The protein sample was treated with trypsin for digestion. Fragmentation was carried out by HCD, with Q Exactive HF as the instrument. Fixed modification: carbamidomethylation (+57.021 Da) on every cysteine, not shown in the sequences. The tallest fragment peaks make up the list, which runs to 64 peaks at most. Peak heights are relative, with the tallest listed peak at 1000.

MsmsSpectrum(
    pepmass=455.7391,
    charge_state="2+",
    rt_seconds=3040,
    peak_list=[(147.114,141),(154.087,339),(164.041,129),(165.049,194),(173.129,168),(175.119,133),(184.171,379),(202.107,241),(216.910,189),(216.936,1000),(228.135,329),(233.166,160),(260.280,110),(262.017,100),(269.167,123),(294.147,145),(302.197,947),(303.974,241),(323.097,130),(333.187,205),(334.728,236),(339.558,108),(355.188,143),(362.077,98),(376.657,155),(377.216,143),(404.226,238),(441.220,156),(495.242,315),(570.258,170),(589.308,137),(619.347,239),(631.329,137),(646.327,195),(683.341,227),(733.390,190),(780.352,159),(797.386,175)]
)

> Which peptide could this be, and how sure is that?
1. INIEFM(+15.99)K (confidence 0.99)

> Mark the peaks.
147.114 is y1, 228.135 is b2, 294.147 is y2, 377.216 is y3-CH4SO, 441.220 is y3, 570.258 is y4, 619.347 is y5-CH4SO, 683.341 is y5, 733.390 is y6-CH4SO, 780.352 is y6-NH3, 797.386 is y6
Likely interfering peptide: VFTSWTGGGAAASR (3+), giving 175.119 is y1, 333.187 is y3, 404.226 is y4, 589.308 is y7, 646.327 is y8